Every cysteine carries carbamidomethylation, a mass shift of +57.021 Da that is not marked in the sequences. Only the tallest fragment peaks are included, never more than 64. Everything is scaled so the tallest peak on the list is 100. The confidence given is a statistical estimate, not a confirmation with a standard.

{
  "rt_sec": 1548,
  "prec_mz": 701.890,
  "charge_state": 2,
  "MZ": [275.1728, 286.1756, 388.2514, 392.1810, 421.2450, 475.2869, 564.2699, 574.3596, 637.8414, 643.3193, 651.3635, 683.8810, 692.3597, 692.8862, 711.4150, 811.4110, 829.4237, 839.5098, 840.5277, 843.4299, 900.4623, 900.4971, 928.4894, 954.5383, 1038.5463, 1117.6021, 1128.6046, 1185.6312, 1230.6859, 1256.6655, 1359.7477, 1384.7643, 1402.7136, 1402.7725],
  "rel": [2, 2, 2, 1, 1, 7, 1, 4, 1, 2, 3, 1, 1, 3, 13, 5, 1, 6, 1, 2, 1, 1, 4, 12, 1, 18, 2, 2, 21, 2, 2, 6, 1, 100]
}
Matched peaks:
y3 275.1728
y4 388.2514
y5 475.2869
y6 574.3596
y7 711.4150
y8 839.5098
y9 954.5383
y10 1117.6021
y11 1230.6859
y12++ 651.3635
b3 286.1756
b5 564.2699
b6 692.3597
b7 829.4237
b8 928.4894
b10 1128.6046
b11 1185.6312
b12 1256.6655
b7-H2O 811.4110
a8 900.4971
p-H2O++ 692.8862
p 1402.7725
internal LYD 392.1810
Call: TALYDKHVSLGAK [0.99]
Elemental formula: C63H103N17O19
Theoretical neutral mass: 1401.7616 Da
Backbone bonds with an ion: 12 of 12
From protein: Aminomethyltransferase (gcvT, A0A3M7LE30)

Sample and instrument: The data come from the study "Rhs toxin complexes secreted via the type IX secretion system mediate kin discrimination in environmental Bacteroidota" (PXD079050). The sample was obtained from Chryseobacterium nematophagum. Experimental condition: material: culture supernatant (secreted proteins); time: overnight culture; extract: TCA precipitation. Proteolytic enzyme: trypsin. The data come from timsTOF HT.